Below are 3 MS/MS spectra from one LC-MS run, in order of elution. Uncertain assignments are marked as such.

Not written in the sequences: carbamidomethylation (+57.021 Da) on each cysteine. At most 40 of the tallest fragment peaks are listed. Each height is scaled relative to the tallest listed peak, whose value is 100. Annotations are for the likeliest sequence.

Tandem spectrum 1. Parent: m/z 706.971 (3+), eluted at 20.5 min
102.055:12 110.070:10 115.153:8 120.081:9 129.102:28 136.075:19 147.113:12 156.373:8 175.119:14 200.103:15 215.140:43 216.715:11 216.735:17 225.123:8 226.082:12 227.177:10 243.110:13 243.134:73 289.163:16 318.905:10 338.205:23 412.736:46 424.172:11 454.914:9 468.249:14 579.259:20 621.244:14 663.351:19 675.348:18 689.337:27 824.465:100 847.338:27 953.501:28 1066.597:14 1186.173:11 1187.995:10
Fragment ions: {"Imm-E": 102.055, "Imm-H": 110.070, "Imm-Y": 136.075, "y1+": 175.119, "a2+": 215.140, "b2-H2O+": 225.123, "b2+": 243.134, "y2+": 289.163, "y7++": 424.172, "int LQPE": 468.249, "y5+": 621.244, "y7+": 847.338}
Putative peptide: LENNEMHYLQPEGCDNR
Assignment confidence: 0.90
Competing matches: none close
Bond coverage: 5 of 16 | Cleavage: one end was not made by the enzyme

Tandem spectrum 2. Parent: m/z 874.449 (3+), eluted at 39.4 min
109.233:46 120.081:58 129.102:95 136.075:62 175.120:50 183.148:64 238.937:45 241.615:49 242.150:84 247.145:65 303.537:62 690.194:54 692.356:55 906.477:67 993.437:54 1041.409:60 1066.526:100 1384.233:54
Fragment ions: {"y1+": 175.120, "b2+": 242.150, "y6+": 692.356, "y8+": 906.477, "y9+": 1066.526}
Putative peptide: IQSEIKPGMTLNEICTIIESSTR at M+1
Assignment confidence: 0.60
Competing matches: none close

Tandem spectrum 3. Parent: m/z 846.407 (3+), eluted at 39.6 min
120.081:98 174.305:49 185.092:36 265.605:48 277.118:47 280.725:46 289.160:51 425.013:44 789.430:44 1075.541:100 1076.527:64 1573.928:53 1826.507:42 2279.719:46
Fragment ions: {"Imm-F": 120.081, "b2+": 277.118, "y3+": 289.160, "y11+": 1075.541}
Putative peptide: FEPSTEEGGLAETLGTEGDTLLGGR at M+1
Assignment confidence: 0.60
Competing matches: none close

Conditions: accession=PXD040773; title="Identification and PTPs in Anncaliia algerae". organism=Anncaliia algerae. Proteins were cut into peptides with trypsin. Fragmentation by HCD; spectra measured on Q Exactive HF.